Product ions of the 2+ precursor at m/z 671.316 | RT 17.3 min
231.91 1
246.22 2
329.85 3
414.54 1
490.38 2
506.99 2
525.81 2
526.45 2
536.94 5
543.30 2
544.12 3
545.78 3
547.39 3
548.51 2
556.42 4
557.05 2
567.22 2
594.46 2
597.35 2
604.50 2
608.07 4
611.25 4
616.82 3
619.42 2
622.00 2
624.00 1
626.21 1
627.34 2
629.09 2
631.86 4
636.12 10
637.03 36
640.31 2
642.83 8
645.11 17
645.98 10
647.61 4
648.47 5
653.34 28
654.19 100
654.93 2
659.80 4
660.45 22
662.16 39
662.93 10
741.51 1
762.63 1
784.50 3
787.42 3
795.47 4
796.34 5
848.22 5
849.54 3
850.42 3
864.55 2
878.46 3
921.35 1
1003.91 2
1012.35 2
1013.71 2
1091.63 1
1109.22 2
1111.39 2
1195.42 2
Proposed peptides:
#1 TEVYSNTGGQASK (0.80)
Precursor neutral mass: 1340.617 Da
Identified fragments: 490.38 -> y5+, 547.39 -> y6+ +G, 648.47 -> y7+ +T, 849.54 -> y9+ +SN, 506.99 -> y10++ +Y, 556.42 -> y11++ +V, 795.47 -> b7+, 1195.42 -> b12+, 662.16 -> precursor-H2O++

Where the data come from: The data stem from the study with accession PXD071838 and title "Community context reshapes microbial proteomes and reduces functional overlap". enzyme=trypsin. Fragmentation | CID. Fragment masses are of low resolution, good to about 0.5 m/z.